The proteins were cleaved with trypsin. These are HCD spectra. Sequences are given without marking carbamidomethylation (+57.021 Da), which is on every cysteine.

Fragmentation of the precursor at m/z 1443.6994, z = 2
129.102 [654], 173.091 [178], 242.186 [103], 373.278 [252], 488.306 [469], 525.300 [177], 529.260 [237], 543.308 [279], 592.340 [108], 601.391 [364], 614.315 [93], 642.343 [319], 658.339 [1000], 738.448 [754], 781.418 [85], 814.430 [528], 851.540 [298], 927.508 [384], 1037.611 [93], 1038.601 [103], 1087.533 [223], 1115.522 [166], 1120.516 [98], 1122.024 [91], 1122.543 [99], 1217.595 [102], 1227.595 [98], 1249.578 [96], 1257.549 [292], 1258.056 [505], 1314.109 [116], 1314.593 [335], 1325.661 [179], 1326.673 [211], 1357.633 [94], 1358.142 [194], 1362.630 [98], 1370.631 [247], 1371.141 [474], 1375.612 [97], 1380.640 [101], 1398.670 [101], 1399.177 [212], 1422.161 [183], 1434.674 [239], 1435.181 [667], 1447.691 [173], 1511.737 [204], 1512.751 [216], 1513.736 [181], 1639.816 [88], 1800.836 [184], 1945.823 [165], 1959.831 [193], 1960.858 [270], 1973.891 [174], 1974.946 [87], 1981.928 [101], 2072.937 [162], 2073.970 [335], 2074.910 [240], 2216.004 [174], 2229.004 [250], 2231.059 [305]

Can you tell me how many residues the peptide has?
The peptide has 24 residues.

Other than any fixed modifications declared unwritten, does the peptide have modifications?
No reportable modification.

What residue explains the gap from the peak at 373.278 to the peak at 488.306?
The match is aspartate (D): gap 115.028, residue mass 115.027.

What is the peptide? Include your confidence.
- TALKEDGVLCCQGECQWLHLDLIK | confident

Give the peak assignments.
129.102 (y1-H2O); 173.091 (b2); 242.186 (y2-H2O); 373.278 (y3); 488.306 (y4); 525.300 (b5-H2O); 543.308 (b5); 601.391 (y5); 658.339 (b6); 738.448 (y6); 814.430 (b8); 851.540 (y7); 927.508 (b9); 1037.611 (y8); 1087.533 (b10); 1257.549 (b21++); 1258.056 (b21++ 13C); 1314.109 (b22++); 1357.633 (y22++); 1358.142 (y22++ 13C); 1370.631 (b23++); 1371.141 (b23++ 13C); 1375.612 (b12); 1434.674 (parent-H2O++); 1435.181 (parent-NH3++); 1511.737 (y12); 1512.751 (y12 13C); 1639.816 (y13); 2072.937 (y16); 2229.004 (y18)

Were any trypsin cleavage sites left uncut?
1 (after K4).

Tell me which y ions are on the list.
y3, y4, y5, y6, y7, y8, y12, y13, y16, y18 and y22.

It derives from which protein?
Spermidine synthase (SRM, P19623), residues 195 to 218.